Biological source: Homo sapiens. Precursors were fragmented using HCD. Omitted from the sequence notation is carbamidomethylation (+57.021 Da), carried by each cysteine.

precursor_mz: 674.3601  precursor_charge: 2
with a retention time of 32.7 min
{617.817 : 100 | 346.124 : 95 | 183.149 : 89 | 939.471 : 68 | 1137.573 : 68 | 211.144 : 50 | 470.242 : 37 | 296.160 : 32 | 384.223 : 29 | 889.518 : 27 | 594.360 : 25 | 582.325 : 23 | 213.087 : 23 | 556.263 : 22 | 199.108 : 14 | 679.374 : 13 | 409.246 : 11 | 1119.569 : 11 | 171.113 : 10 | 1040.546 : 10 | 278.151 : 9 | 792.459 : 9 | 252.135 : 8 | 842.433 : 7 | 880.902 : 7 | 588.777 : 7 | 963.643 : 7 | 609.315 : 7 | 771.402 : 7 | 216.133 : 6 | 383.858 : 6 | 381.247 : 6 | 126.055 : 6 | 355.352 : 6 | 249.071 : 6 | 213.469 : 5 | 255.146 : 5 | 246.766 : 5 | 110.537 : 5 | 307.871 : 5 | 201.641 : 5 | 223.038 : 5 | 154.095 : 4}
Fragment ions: {"y2": 249.071, "y3": 346.124, "y5": 556.263, "y7": 771.402, "y8": 842.433, "y9": 939.471, "y9^2": 470.242, "y10": 1040.546, "y11": 1137.573, "y12^2": 617.817, "b2": 211.144, "b4": 409.246, "b8": 792.459, "b9": 889.518, "y11-18": 1119.569, "y12-17^2": 609.315, "a2": 183.149, "a4": 381.247, "PT-28 internal": 171.113, "PT internal": 199.108, "PD internal": 213.087, "SK internal": 216.133, "PPT-18 internal": 278.151, "PPT internal": 296.160, "PASK internal": 384.223, "PTPASK internal": 582.325, "PASKPL internal": 594.360}
Proposed sequence: LPPTPASKPLPDD
Confidence: near certain, 99%
Chemical formula: C61H98N14O20
Calculated monoisotopic mass: 1346.7082 Da
Residues whose order the peaks leave open: S7-K8